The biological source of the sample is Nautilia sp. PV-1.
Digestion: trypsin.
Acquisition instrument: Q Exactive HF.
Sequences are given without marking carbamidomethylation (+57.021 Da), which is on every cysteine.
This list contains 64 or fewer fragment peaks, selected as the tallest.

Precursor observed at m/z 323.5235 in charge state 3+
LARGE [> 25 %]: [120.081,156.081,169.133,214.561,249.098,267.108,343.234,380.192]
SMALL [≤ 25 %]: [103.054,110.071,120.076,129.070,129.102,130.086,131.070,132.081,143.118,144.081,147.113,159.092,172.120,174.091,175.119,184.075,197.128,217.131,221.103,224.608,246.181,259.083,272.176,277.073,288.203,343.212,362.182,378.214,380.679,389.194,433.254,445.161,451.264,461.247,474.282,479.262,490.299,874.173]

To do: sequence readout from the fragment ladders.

The neutral mass is 967.549 Da for the 3+ precursor at m/z 323.5235.

Reading from the C-terminal end, the y series starts at water plus a proton (19.018):
y1 147.113: +128.095 = K
y2 246.181: +99.068 = V
y3 343.234: +97.053 = P
y4 490.299: +147.065 = F
End of the y ladder to MH+: 478.26 = residues not identified by this step

b series, N-terminal residue first, counted from a proton (1.007):
b2 267.108: +266.101 = a gap, perhaps E + H
b3 380.192: +113.084 = L/I
b4 479.262: +99.070 = V

So far the sequence reads {266.101}LVFPVK, with masses in place of the unread parts. Any L could be I.

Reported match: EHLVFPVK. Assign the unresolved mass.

266.101: EH, 266.102 by calculation
The peptide's calculated mass is 967.549 Da.

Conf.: 0.99
Assignments: 120.08 Imm-F | 380.19 b3 | 343.23 y3 | 267.11 b2 | 249.10 b2-H2O | 147.11 y1 | 362.18 b3-H2O | 172.12 y3++ | 197.13 y5+++ | 129.10 y1-H2O | 246.18 y2 | 130.09 y1-NH3 | 479.26 b4 | 110.07 Imm-H | 451.26 a4 | 461.25 b4-H2O | 490.30 y4